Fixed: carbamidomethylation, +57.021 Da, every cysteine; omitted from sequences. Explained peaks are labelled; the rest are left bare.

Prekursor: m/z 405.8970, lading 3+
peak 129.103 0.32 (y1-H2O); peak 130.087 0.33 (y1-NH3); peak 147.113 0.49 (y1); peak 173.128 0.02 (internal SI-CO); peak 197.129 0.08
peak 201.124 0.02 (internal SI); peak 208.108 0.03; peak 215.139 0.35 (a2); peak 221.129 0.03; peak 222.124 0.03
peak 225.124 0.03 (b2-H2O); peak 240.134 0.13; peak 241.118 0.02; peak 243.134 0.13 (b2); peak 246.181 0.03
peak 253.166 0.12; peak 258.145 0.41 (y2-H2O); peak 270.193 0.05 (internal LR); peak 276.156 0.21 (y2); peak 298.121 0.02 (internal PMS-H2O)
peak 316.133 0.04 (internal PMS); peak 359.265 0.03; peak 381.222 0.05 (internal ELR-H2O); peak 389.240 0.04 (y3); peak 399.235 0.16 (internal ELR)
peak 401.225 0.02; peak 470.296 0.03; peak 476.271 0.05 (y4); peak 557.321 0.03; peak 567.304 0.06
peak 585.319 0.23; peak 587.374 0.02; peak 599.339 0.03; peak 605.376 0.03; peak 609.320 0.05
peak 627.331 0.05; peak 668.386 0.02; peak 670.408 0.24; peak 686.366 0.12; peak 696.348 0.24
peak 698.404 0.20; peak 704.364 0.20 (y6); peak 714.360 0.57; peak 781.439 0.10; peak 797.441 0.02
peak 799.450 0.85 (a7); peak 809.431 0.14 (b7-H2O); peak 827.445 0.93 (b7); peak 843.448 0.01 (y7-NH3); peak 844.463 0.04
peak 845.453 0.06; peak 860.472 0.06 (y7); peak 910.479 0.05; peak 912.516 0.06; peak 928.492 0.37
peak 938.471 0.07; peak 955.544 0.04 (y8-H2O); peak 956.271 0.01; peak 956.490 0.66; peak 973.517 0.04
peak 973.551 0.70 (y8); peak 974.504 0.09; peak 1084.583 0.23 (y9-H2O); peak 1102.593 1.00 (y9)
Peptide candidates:
1) IELRPMSIEK, probability 99%
Modified residues: none | Cleavages seen: 8 of 9 | Stretches of unproven order: P5-M6

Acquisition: Species listed for the study: Spodoptera frugiperda and Trichoplusia ni. Recorded for this sample: strain: High Five; material: cells; extract: tryptic peptides, high pH reversed-phase prefractionated; method: MaxQuant Andromeda peak list, HCD FTMS. Protease used: trypsin. Where isotope peaks gave a fragment's charge, it was converted to its singly charged m/z.